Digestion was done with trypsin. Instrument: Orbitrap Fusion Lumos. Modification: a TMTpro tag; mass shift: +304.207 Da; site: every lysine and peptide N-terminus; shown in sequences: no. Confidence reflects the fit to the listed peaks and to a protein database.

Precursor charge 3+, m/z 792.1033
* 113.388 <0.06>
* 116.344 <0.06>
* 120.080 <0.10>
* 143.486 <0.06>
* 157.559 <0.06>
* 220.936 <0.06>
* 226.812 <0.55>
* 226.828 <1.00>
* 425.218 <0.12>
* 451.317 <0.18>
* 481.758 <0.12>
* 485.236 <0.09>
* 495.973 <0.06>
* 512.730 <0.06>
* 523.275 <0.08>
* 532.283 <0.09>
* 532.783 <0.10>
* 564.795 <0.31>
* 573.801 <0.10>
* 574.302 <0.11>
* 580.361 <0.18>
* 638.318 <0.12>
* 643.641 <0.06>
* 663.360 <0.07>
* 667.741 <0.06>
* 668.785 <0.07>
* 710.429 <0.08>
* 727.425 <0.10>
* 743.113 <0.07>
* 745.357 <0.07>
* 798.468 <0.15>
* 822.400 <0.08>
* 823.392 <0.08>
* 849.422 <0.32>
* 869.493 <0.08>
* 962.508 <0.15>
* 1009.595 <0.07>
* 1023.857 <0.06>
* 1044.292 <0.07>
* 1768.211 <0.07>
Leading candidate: ATADADLTTEVIAAFEK (99%)
Modified residues: only the fixed ones
Molecular formula: C93[13C]14H174N20[15N]4O35
Calculated monoisotopic mass: 2373.2925 Da
Precursor error: -1.8 ppm
Matched intensity: 25%
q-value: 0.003
Protein's organism: Bdellovibrio bacteriovorus
Observed mass: 2373.288 Da
Termini: one end was not made by the enzyme
Order taken from the database: A1-D4, A5-D6, T8-I12
Fragment annotation:
  849.422 b6
  580.361 y2
  451.317 y1
  962.508 b7
  798.468 y4
  727.425 y3
  120.080 imm F
  869.493 y5
  663.360 b4